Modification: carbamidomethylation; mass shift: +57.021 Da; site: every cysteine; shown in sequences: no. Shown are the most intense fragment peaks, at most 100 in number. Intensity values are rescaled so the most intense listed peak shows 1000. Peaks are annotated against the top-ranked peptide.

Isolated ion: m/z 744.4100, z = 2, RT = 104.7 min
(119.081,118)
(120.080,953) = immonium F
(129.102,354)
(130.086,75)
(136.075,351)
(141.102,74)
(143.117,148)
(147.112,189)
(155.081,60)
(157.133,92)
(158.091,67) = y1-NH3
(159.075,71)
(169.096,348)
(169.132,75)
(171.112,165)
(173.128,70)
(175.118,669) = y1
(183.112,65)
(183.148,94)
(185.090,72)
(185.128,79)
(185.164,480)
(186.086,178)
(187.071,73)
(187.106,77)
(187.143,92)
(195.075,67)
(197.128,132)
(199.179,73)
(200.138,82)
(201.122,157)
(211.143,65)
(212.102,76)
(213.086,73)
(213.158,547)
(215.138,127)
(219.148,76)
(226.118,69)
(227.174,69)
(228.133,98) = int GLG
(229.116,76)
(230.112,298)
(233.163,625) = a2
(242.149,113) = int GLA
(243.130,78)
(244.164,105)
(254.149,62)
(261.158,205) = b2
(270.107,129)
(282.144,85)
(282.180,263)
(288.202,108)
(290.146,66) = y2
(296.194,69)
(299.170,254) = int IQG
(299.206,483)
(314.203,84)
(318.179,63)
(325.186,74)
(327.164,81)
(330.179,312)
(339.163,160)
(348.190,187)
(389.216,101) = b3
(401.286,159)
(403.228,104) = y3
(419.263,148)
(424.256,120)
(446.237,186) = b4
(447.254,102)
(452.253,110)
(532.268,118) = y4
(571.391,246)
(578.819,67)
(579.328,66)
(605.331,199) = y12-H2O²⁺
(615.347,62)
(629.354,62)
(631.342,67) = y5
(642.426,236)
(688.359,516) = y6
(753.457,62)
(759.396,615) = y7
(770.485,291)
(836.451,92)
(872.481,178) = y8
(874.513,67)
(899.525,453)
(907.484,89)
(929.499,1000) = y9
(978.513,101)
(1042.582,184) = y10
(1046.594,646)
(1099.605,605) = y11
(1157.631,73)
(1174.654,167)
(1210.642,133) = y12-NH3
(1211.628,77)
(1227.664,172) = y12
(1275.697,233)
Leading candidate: FIQGLGLAGVEIDR
Estimated probability: 90%
Runners-up: -
Mods: none; Calculated monoisotopic mass: 1486.8144 Da; Precursor mass error: -6.0 ppm; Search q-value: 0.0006; Order taken from the database: F1-I2

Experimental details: The proteins underwent trypsin digestion. Peptides were fragmented with HCD and the spectra were recorded on Q Exactive Plus.